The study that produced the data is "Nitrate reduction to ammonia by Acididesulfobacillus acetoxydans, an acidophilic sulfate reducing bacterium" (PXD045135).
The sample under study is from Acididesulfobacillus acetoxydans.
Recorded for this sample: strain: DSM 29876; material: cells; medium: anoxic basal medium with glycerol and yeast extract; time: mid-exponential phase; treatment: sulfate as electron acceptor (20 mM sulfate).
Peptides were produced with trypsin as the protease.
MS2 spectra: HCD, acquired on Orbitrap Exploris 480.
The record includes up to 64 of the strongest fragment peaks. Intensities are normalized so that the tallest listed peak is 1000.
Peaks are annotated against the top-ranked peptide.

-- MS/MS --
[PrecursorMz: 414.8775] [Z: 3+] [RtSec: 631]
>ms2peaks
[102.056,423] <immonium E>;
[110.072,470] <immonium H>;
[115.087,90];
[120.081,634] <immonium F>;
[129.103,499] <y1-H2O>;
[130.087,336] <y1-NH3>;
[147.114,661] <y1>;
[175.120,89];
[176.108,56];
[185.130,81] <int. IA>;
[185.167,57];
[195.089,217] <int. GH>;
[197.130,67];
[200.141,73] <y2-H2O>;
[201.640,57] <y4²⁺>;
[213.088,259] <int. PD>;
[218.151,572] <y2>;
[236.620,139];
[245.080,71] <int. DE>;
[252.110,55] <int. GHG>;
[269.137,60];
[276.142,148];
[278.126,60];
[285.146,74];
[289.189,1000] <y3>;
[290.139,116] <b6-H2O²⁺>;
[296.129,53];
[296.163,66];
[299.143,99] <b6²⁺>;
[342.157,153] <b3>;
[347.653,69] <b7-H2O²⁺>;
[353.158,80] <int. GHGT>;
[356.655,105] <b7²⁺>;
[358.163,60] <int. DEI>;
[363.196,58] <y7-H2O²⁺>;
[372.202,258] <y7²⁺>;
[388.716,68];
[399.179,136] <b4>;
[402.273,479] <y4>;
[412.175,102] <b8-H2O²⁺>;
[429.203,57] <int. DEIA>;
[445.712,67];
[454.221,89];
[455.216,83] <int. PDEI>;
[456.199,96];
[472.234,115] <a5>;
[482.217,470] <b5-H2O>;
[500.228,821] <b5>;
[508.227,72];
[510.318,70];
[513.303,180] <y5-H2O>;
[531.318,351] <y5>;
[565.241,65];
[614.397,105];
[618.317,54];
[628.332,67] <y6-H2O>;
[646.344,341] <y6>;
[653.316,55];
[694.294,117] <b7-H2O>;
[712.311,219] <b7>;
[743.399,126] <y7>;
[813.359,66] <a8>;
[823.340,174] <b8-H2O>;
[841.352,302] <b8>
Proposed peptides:
1) FGHGTPDEIAAK (prob. 99%)
PTMs: none
Theoretical neutral mass: 1241.6041 Da
Precursor error: +5.3 ppm
Cleavages seen: 9 of 11
Taxon: Acididesulfobacillus acetoxydans
Neutral mass: 1241.611 Da
Order not shown by the fragments: F1-H3